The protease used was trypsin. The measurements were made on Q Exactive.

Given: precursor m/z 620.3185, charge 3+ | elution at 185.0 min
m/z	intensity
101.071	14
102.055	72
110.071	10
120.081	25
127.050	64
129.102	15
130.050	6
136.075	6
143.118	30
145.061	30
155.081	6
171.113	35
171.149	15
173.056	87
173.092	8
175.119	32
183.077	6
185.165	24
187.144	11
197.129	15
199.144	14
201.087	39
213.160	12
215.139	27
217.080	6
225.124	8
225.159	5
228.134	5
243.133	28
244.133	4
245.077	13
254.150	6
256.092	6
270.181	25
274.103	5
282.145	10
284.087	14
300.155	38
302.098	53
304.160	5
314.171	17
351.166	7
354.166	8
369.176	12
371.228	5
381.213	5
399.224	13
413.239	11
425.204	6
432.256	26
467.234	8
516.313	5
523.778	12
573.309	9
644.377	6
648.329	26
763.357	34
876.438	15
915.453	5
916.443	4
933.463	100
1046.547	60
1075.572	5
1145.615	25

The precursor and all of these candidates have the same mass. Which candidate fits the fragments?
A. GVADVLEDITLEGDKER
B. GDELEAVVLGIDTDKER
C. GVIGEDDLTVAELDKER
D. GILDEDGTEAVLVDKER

The answer is B.

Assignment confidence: confident, 99%
Assigned peaks: 102.06 is immonium E | 143.12 is int AV-CO | 145.06 is a2 | 171.11 is int AV | 171.15 is int VV-CO | 173.06 is b2 | 173.09 is int EA-CO | 175.12 is y1 | 183.08 is int EA-H2O | 185.17 is int VL-CO | 199.14 is int VV | 201.09 is int EA | 213.16 is int VL | 215.14 is int EL-CO | 217.08 is int DT | 225.12 is int EL-H2O | 243.13 is int EL | 245.08 is int DE | 270.18 is int AVV | 274.10 is a3 | 282.15 is int EAV-H2O | 284.09 is b3-H2O | 300.16 is int EAV | 302.10 is b3 | 304.16 is y2 | 314.17 is int LEA | 399.22 is int EAVV | 413.24 is int LEAV | 432.26 is y3 | 467.23 is y8 2+ | 523.78 is y9 2+ | 573.31 is y10 2+ | 648.33 is y5 | 763.36 is y6 | 876.44 is y7 | 915.45 is y8-H2O | 916.44 is y8-NH3 | 933.46 is y8 | 1046.55 is y9 | 1145.62 is y10